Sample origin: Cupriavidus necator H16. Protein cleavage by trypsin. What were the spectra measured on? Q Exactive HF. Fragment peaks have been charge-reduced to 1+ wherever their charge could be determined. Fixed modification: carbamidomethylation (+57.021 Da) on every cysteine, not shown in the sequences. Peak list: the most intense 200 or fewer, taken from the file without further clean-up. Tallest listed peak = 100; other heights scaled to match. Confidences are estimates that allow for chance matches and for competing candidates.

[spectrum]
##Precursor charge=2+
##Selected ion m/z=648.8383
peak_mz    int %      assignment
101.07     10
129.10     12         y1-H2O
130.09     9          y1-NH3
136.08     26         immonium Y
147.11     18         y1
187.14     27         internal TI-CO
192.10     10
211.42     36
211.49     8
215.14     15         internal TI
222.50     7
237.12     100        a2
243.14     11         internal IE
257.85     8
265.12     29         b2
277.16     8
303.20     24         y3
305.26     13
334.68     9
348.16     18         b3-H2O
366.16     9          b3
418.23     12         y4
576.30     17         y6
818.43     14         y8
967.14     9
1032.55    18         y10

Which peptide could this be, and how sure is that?
TYTIELTGN[+0.9840]GVK
Confidence: confident, 98%

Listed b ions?
b2 and b3.